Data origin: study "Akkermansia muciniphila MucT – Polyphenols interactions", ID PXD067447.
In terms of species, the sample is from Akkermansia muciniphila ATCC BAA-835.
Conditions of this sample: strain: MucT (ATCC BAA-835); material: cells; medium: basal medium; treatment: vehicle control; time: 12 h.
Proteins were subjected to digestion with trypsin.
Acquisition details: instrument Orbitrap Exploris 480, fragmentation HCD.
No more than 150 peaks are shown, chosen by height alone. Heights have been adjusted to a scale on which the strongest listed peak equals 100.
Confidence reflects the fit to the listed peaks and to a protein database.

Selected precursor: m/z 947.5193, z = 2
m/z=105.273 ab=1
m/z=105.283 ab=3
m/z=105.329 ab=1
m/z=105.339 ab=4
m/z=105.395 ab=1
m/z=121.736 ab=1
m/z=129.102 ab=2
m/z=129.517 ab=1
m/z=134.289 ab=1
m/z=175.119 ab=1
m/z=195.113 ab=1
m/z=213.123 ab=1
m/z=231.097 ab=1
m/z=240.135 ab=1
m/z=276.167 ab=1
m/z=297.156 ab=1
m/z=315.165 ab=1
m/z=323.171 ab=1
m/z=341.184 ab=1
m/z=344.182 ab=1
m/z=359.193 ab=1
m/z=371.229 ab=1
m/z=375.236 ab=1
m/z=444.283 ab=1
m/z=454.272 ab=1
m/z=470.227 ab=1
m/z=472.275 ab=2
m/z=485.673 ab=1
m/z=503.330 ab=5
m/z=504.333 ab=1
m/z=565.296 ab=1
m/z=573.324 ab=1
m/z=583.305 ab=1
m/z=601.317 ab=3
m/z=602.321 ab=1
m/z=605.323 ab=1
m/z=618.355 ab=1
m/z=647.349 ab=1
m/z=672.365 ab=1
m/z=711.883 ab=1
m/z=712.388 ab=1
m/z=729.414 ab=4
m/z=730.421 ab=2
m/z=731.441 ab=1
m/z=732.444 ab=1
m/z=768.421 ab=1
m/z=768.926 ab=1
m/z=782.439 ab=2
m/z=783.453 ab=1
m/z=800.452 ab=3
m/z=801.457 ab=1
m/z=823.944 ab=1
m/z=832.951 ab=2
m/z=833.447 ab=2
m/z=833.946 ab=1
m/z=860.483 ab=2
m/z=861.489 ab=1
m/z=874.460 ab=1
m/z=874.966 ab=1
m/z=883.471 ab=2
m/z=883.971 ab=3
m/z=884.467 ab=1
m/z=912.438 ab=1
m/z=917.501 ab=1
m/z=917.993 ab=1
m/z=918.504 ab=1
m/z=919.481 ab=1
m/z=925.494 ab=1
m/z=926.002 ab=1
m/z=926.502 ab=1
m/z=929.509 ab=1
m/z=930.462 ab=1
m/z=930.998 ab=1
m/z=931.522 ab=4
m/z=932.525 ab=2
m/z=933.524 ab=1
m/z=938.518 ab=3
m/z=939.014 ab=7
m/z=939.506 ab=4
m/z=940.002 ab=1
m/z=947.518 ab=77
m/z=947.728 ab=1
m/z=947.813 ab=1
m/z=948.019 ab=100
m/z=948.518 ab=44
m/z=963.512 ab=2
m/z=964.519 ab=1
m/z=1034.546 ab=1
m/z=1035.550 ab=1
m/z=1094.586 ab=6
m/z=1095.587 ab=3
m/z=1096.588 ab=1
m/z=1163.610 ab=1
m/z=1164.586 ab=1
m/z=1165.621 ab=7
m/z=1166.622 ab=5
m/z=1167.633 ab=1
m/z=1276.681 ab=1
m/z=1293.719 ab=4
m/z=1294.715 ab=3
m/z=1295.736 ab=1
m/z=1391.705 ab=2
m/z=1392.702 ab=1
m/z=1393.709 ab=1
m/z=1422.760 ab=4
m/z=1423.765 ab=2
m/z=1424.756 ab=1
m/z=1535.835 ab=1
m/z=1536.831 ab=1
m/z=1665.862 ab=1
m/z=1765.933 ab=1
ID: KTEIEKAYAELDKVTR
Estimated confidence: 0.99
PTMs: none
Elemental formula: C83H140N22O28
Cleavages seen: 15 of 15
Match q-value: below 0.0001
Species: Akkermansia muciniphila
Measured neutral mass: 1893.024 Da
Peaks accounted for:
| m/z | ion |
|---|---|
| 175.119 | y1 |
| 213.123 | b2-17 |
| 231.097 | int TE |
| 276.167 | y2 |
| 341.184 | b3-18 |
| 344.182 | int TEI |
| 359.193 | b3 |
| 371.229 | int IEK |
| 375.236 | y3 |
| 444.283 | a4 |
| 454.272 | b4-18 |
| 472.275 | b4 |
| 503.330 | y4 |
| 504.333 | y4 M+1 |
| 573.324 | a5 |
| 601.317 | b5 |
| 602.321 | b5 M+1 |
| 618.355 | y5 |
| 711.883 | y12^2 |
| 712.388 | b6-17 |
| 729.414 | b6 |
| 730.421 | b6 M+1 |
| 731.441 | y6 |
| 732.444 | y6 M+1 |
| 768.421 | y13^2 |
| 768.926 | y13^2 M+1 |
| 782.439 | b7-18 |
| 800.452 | b7 |
| 801.457 | b7 M+1 |
| 823.944 | y14-18^2 |
| 832.951 | y14^2 |
| 833.447 | y14^2 M+1 |
| 833.946 | y14^2 M+2 |
| 860.483 | y7 |
| 861.489 | y7 M+1 |
| 874.460 | y15-18^2 |
| 874.966 | y15-18^2 M+1 |
| 883.471 | y15^2 |
| 883.971 | y15^2 M+1 |
| 884.467 | y15^2 M+2 |
| 931.522 | y8 |
| 932.525 | y8 M+1 |
| 933.524 | y8 M+2 |
| 938.518 | prec-18^2 |
| 939.014 | prec-17^2 |
| 947.518 | prec^2 |
| 948.019 | prec^2 M+1 |
| 948.518 | prec^2 M+2 |
| 963.512 | b8 |
| 964.519 | b8 M+1 |
| 1034.546 | b9 |
| 1035.550 | b9 M+1 |
| 1094.586 | y9 |
| 1095.587 | y9 M+1 |
| 1096.588 | y9 M+2 |
| 1165.621 | y10 |
| 1166.622 | y10 M+1 |
| 1167.633 | y10 M+2 |
| 1276.681 | b11 |
| 1293.719 | y11 |
| 1294.715 | y11 M+1 |
| 1391.705 | b12 |
| 1392.702 | b12 M+1 |
| 1393.709 | b12 M+2 |
| 1422.760 | y12 |
| 1423.765 | y12 M+1 |
| 1535.835 | y13 |
| 1536.831 | y13 M+1 |
| 1765.933 | y15 |